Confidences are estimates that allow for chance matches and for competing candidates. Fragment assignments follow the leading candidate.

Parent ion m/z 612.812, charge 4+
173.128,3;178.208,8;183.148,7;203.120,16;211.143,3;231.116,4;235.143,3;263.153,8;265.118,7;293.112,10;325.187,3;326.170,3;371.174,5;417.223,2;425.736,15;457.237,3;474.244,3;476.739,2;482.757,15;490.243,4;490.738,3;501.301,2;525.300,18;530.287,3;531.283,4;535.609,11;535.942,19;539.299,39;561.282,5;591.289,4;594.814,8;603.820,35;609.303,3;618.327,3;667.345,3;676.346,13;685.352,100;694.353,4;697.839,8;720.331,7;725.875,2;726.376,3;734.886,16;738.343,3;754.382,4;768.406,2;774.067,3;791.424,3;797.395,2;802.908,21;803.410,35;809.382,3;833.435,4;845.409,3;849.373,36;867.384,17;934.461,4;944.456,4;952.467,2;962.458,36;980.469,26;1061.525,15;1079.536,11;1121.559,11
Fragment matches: int PL-28 at 183.148, int PL at 211.143, y4(2+) at 263.153, int YE-28 at 265.118, int YE at 293.112, int LNP at 325.187, int PLD at 326.170, y7-17(2+) at 417.223, y7(2+) at 425.736, y11(3+) at 457.237, y8-17(2+) at 474.244, y8(2+) at 482.757, b5-18 at 490.243, b9(2+) at 490.738, y4 at 525.300, y9(2+) at 539.299, b6-18 at 591.289, y10-18(2+) at 594.814, y10(2+) at 603.820, b6 at 609.303, y11-18(2+) at 676.346, y11(2+) at 685.352, b7-18 at 720.331, y12-18(2+) at 725.875, y12-17(2+) at 726.376, y12(2+) at 734.886, b7 at 738.343, y13(2+) at 791.424, y7-17 at 833.435, b8-18 at 849.373, b8 at 867.384, a9 at 952.467, b9 at 980.469, b10-18 at 1061.525, b10 at 1079.536
Top candidate: EGAIHTEELVYELNPLDHRGR [high, 99%]
Formula: C106H166N32O35
Backbone bonds with an ion: 10 of 20
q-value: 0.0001
Observed mass: 2447.219 Da

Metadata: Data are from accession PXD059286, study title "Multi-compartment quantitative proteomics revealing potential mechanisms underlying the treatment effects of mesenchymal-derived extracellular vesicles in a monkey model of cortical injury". Sample: Macaca mulatta. High Select depletion of abundant plasma proteins, detergent-cocktail extraction, precipitation and on-pellet trypsin digestion (SEPOD); nano-LC on 65 cm CSH C18 column, 180 min gradient, Orbitrap Fusion Lumos DDA, 240k MS1, HCD MS2 in Orbitrap. Recorded for this sample: material: depleted plasma; health: cortical injury of primary motor cortex; time: 14 days after injury (before second infusion). Peptides were produced with trypsin as the protease. Precursors were fragmented using HCD; instrument: Orbitrap Fusion Lumos.